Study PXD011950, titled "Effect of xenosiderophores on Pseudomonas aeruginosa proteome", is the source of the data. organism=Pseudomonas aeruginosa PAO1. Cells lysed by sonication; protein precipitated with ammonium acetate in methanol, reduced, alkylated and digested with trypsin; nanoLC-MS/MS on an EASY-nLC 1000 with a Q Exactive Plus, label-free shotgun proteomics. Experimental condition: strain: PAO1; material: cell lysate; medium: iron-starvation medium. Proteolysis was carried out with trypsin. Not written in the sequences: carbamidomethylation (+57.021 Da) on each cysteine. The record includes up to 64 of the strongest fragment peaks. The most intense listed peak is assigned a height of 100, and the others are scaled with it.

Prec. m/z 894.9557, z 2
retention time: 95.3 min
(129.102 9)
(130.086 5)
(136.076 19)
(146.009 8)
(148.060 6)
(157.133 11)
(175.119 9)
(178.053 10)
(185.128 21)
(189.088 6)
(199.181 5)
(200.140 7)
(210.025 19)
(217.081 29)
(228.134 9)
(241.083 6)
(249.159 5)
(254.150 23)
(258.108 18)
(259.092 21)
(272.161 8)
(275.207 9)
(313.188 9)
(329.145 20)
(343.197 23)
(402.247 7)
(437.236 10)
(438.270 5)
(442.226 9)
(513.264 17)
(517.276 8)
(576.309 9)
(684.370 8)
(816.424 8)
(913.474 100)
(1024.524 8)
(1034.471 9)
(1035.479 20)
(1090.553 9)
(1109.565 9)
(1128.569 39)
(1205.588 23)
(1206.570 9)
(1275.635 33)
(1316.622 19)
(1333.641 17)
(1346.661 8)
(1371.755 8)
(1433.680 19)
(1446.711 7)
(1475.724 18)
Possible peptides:
- GTIALQDASQDIWDKK	0.90
PTMs: none | Elemental formula: C78H125N21O27 | Share of listed intensity explained: 22% | Protein's organism: Pseudomonas aeruginosa | Order not fixed by the main ion series: G1-I3, A8-I12, W13-D14
Fragment annotation: 129.10: y1-H2O | 130.09: y1-NH3 | 254.15: b3-H2O | 272.16: b3 | 275.21: y2 | 343.20: b4 | 438.27: b5-H2O | 576.31: y4 | 1090.55: y9 | 1205.59: y10 | 1316.62: y11-NH3 | 1333.64: y11 | 1446.71: y12
Apparently also in the isolation window: AIQEAFSQPGELDINR, 2+, precursor 894.45. Ions: 175.12: y1 | 185.13: b2 | 313.19: b3 | 402.25: y3 | 442.23: b4 | 513.26: b5 | 517.28: y4 | 816.42: y7 | 913.47: y8 | 1128.57: y10 | 1275.64: y11 | 1346.66: y12